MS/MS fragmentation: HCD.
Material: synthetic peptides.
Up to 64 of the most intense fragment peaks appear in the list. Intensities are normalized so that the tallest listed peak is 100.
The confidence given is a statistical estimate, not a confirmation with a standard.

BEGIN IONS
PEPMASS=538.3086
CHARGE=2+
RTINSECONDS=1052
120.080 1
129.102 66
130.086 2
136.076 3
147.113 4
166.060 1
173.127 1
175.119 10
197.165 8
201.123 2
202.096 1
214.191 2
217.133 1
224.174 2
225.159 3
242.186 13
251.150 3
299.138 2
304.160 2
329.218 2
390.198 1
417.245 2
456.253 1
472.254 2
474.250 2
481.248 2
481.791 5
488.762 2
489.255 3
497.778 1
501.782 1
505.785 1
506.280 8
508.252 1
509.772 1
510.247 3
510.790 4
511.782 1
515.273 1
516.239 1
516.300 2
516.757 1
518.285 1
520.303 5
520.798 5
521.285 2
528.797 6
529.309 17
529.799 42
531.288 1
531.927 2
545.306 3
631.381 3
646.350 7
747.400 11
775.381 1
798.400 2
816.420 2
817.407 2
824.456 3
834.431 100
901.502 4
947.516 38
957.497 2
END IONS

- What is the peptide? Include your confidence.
  * KISTTQIER (prob. 0.99)

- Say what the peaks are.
  internal IS-28	173.127
y1	175.119
internal IS	201.123
a2	214.191
b2-18	224.174
b2-17	225.159
b2	242.186
y2	304.160
b3	329.218
y3	417.245
precursor-18^2	529.309
precursor-17^2	529.799
y4	545.306
y5	646.350
y6	747.400
y7-18	816.420
y7-17	817.407
y7	834.431
b8	901.502
y8	947.516

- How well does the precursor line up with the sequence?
  The calculated m/z equals 538.3089; accordingly, the error equals -0.6 ppm.

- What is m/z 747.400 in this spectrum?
  Ion: y6. m/z: 747.400. Corresponds to the last 6 residues (TTQIER), charge 1+.